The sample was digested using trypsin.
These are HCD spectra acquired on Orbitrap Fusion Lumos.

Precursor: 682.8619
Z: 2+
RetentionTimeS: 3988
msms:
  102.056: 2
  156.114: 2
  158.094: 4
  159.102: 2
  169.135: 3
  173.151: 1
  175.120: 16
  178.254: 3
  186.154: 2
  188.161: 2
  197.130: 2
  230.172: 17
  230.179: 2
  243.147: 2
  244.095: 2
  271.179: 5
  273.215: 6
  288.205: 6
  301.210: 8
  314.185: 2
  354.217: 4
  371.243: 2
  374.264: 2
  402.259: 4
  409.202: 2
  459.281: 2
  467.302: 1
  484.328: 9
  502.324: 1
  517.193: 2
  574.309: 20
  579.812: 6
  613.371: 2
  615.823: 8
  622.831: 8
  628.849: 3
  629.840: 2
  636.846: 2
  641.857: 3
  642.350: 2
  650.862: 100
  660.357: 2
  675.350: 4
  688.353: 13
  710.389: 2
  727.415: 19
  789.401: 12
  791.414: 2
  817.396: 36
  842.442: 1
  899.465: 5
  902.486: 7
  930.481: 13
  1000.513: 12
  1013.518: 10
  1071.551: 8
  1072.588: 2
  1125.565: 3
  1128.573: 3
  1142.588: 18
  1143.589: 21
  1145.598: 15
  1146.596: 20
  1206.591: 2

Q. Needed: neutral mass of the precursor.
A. 1363.709 Da, obtained as 2 × (m/z − 1.00728).

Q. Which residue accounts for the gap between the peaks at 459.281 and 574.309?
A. Subtraction gives 115.028, which matches the residue mass of aspartate (D) (115.027).

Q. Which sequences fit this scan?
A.
* (tmt)-ATGDNELM(ox)IR, probability 99%

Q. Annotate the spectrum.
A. immonium E at 102.056; y1-NH3 at 158.094; y1 at 175.120; cleaved tag at 230.172; y2-NH3 at 271.179; a1 at 273.215; y2 at 288.205; b1 at 301.210; y3-CH4SO at 371.243; a2 at 374.264; b2 at 402.259; b3 at 459.281; y4-CH4SO at 484.328; b4 at 574.309; y5-CH4SO at 613.371; precursor-CH4SO 2+ at 650.862; a5 at 660.357; b5 at 688.353; y6-CH4SO at 727.415; a6 at 789.401; y6 at 791.414; b6 at 817.396; y7-CH4SO at 842.442; y8-CH4SO at 899.465; a7 at 902.486; b7 at 930.481; y9-CH4SO at 1000.513; b8-CH4SO at 1013.518